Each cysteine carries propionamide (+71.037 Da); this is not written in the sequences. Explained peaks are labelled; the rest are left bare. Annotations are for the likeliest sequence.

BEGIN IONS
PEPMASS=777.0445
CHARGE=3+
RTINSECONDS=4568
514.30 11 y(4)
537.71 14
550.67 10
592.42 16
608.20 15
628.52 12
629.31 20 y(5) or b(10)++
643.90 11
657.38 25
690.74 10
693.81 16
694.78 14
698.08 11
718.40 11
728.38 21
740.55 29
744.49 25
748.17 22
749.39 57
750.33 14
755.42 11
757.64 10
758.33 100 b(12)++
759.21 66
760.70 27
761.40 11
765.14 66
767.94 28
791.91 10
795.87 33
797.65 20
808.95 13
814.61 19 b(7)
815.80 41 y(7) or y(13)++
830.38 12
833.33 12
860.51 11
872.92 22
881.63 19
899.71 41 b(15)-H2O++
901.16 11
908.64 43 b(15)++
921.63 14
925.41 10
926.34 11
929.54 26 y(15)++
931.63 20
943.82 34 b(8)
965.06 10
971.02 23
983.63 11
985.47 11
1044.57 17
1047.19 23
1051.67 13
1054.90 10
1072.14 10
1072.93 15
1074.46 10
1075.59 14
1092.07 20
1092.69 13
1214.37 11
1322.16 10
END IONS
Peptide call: EVDKNLDEWQKESVN[Deamidated]GFYK
Match probability: 0.95
Modifications: deamidation on N15
Chemical formula: C104H153N25O36
Precursor error: +8.9 ppm
Intensity explained: 25%
Bonds covered: 5 of 18
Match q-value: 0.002
Protein match: phosphoenolpyruvate--glycerone phosphotransferase (dhaL, A0A4V1GM94)
Residues: 51-69
Taxon: Eubacterium maltosivorans
Neutral mass: 2328.112 Da

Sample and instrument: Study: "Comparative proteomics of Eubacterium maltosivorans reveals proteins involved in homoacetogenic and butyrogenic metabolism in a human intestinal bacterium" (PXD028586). Sample origin: Eubacterium maltosivorans. Recorded for this sample: material: cells; time: late exponential phase. Digestion: trypsin. The fragmentation method was CID, and the measurements were made on LTQ Orbitrap. Fragment masses are of low resolution, good to about 0.5 m/z.